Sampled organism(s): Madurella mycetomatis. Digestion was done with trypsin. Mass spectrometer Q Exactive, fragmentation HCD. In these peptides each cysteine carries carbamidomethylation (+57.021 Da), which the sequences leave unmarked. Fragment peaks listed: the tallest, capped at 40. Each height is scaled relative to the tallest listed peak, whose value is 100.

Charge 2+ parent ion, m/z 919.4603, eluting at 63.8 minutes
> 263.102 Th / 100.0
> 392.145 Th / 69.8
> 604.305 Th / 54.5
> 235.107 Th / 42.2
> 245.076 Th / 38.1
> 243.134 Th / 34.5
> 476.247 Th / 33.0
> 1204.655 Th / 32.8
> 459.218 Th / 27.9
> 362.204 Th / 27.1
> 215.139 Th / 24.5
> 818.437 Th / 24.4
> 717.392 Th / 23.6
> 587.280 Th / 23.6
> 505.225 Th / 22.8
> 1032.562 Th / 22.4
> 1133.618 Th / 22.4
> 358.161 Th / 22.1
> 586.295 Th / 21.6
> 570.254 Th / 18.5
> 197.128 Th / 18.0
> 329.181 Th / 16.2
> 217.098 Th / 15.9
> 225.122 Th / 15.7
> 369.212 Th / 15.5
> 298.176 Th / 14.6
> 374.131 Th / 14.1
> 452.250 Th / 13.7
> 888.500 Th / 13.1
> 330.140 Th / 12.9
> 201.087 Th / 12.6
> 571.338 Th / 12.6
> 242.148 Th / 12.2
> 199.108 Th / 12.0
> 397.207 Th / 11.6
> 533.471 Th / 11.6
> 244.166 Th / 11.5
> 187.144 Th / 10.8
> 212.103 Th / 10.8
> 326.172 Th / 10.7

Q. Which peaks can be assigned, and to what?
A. TI-CO internal 187.144, TI-H2O internal 197.128, EA internal 201.087, TI internal 215.139, EL-H2O internal 225.122, a2 235.107, IQ internal 242.148, EL internal 243.134, DE internal 245.076, b2 263.102, QNS internal 330.140, DEL internal 358.161, y3 362.204, b3-H2O 374.131, b3 392.145, y4-NH3 459.218, y4 476.247, b4 505.225, y5-H2O 586.295, y5-NH3 587.280, y5 604.305, y6 717.392, y7 818.437, y9 1032.562, y10 1133.618, y11 1204.655

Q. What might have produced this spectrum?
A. FDELEATITTIQNSQK, secure, 99%

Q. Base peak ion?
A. m/z 263.102 corresponds to b2, i.e. the first 2 residues (FD), charge 1+.